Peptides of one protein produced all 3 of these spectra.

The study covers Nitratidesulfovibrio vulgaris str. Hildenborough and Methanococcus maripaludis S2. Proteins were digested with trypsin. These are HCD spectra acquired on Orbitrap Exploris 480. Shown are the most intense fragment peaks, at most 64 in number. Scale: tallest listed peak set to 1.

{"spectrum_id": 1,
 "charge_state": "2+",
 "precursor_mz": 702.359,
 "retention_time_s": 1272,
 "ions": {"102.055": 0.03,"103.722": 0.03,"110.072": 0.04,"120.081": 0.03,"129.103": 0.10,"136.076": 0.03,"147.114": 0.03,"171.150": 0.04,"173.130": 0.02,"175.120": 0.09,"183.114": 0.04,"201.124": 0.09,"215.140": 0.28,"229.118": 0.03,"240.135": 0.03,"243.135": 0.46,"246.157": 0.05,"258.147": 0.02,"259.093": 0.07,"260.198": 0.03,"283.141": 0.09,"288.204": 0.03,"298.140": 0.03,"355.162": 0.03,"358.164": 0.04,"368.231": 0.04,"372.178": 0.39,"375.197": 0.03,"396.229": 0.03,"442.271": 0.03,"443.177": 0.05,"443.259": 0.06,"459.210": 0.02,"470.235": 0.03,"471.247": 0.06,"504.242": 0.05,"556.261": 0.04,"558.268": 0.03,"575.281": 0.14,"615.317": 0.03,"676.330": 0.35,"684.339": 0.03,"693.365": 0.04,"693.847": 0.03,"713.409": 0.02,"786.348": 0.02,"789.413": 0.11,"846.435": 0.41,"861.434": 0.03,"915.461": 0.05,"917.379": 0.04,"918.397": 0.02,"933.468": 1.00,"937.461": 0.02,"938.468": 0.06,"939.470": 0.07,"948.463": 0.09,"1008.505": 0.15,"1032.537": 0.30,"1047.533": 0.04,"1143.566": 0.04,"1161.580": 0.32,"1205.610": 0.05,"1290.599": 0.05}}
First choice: LEEVSGLTAEEAR
Reliability: 99%
Annotated peaks: 933.47 [y9], 243.14 [b2], 846.44 [y8], 372.18 [b3], 676.33 [y6], 1161.58 [y11], 1032.54 [y10], 215.14 [a2], 575.28 [y5], 789.41 [y7], 201.12 [int(EV-CO)], 175.12 [y1], 259.09 [int(EE)], 471.25 [b4], 504.24 [y4], 915.46 [y9-H2O], 246.16 [y2], 358.16 [int(EEV)], 1143.57 [y11-H2O], 375.20 [y3], 102.06 [immonium E], 240.14 [int(SGL-H2O)], 229.12 [int(EV)], 693.85 [precursor-NH3^2], 258.15 [int(SGL)]

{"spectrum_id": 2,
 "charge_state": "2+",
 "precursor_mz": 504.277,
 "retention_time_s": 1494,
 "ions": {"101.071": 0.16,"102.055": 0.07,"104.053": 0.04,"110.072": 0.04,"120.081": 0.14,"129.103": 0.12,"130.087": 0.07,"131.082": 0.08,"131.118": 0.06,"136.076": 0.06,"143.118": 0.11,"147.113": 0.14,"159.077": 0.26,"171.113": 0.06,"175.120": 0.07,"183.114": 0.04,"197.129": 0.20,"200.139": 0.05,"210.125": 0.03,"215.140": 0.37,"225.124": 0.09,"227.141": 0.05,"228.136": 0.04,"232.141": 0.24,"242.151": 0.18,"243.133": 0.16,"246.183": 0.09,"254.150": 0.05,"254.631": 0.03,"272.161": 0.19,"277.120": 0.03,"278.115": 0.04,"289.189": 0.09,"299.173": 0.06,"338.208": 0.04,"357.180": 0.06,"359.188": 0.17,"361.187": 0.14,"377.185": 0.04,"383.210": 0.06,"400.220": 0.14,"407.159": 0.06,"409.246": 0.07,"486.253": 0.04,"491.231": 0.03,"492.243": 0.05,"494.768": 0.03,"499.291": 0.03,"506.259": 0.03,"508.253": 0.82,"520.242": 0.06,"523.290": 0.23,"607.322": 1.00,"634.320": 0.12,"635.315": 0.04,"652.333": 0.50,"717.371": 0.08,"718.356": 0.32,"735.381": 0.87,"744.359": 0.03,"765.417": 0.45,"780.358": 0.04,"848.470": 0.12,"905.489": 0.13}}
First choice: ELLENYVK
Reliability: 99%
Annotated peaks: 652.33 [y5], 765.42 [y6], 215.14 [a2], 523.29 [y4], 243.13 [b2], 147.11 [y1], 129.10 [y1-H2O], 634.32 [y5-H2O], 246.18 [y2], 225.12 [b2-H2O], 130.09 [y1-NH3], 409.25 [y3], 102.06 [a1], 383.21 [y6^2], 357.18 [int(LEN)], 407.16 [int(ENY)], 520.24 [int(LENY)], 136.08 [immonium Y], 377.19 [int(NYV)], 338.21 [b3-H2O], 506.26 [y4-NH3], 744.36 [b6-H2O]

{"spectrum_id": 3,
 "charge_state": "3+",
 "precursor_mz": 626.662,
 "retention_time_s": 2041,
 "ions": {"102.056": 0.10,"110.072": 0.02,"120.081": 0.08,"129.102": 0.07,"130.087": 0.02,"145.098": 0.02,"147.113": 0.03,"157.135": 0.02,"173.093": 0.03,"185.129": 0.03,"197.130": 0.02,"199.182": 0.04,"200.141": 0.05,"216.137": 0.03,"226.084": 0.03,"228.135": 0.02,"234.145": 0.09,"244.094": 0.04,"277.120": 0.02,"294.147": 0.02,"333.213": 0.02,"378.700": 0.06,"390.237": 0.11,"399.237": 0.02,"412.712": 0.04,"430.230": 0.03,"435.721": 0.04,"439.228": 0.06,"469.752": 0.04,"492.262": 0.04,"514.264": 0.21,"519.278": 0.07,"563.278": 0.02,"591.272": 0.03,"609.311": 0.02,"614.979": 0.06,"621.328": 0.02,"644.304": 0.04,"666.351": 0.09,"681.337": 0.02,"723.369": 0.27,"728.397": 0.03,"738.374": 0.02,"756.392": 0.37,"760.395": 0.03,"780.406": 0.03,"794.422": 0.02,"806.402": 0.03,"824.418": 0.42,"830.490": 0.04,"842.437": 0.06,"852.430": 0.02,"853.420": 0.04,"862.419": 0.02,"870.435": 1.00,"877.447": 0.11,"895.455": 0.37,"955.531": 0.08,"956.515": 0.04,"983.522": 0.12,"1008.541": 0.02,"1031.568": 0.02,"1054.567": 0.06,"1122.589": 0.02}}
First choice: RLEDLENIATGFEGVSK
Reliability: 99%
Annotated peaks: 870.44 [b7], 824.42 [y8], 756.39 [b6], 895.46 [y9], 723.37 [y7], 514.26 [b4], 983.52 [b8], 390.24 [y4], 877.45 [y9-H2O], 102.06 [immonium E], 234.15 [y2], 666.35 [y6], 955.53 [a8], 120.08 [immonium F], 519.28 [y5], 129.10 [y1-H2O], 439.23 [y9-H2O^2], 842.44 [a7], 1054.57 [b9], 378.70 [b6^2], 200.14 [int(NI-CO)], 435.72 [b7^2], 244.09 [int(EN)], 492.26 [b8^2], 412.71 [y8^2], 728.40 [a6], 147.11 [y1], 226.08 [int(EN-H2O)], 806.40 [y8-H2O], 216.14 [y2-H2O], 173.09 [int(AT)], 185.13 [int(IA)], 852.43 [b7-H2O], 333.21 [y3], 157.14 [int(IA-CO)], 738.37 [b6-H2O], 399.24 [b3], 145.10 [int(AT-CO)], 130.09 [y1-NH3], 228.14 [int(NI)], 1122.59 [y11], 277.12 [int(FE)], 1008.54 [y10]

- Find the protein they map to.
  Ribonuclease Y (rny, Q728D2, Nitratidesulfovibrio vulgaris).

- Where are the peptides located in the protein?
  LEEVSGLTAEEAR (143-155), ELLENYVK (435-442), RLEDLENIATGFEGVSK (443-459).

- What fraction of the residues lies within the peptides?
  38 of 519 residues (7%).